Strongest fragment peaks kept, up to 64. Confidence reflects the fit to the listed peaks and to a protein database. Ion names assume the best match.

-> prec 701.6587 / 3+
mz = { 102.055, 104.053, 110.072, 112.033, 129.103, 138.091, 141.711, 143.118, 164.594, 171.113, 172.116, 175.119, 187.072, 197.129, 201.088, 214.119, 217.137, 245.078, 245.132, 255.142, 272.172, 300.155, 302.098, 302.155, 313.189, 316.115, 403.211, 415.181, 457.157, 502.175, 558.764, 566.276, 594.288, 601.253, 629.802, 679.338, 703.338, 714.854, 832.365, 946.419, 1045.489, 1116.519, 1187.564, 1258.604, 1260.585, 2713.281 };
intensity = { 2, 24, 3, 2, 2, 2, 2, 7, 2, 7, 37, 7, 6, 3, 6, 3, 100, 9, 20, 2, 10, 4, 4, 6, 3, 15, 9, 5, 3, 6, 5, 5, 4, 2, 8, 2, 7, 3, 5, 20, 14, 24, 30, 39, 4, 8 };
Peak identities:
y1 +R: 175.119
y2 +P: 272.172
y3 +M: 403.211
y4 +Y: 566.276
y5 +H: 703.338
y6 +E: 832.365
y7 +N: 946.419
y8 +V: 1045.489
y9 +A: 1116.519
y9++: 558.764
y10 +A: 1187.564
y10++: 594.288
y11 +A: 1258.604
y11++: 629.802
y12++ +V: 679.338
y13++ +A: 714.854
b2 +ML: 245.132
b3 +G: 302.155
y2-NH3: 255.142
a2: 217.137
internal-LG-CO: 143.118
internal-LG: 171.113
internal-GE: 187.072
internal-EA: 201.088
internal-VN: 214.119
internal-ED: 245.078
internal-LGE: 300.155
internal-GED: 302.098
internal-AVAA: 313.189
internal-DEA: 316.115
internal-LGED: 415.181
E immonium: 102.055
M immonium: 104.053
H immonium: 110.072
Peptide: MLGEDEAVAAAVNEHYMPR
Chance of being right: 99%
Modified residues: none | Formula: C89H139N25O30S2 | Precursor error: -0.9 ppm | Matched intensity: 85% | Cleavages seen: 15 of 18 | From protein: Glycine--tRNA ligase beta subunit (glyS, P54381) | Position in protein: 419-437 | Observed mass: 2101.954 Da | Residues the ladder does not order: M1-L2, E4-E6

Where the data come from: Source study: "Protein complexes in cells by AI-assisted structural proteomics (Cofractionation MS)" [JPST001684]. The analysed material came from Bacillus subtilis subsp. subtilis str. 168. Conditions of this sample: strain: 168. Enzymatic digestion was performed using trypsin. The mass spectrometer was Q Exactive.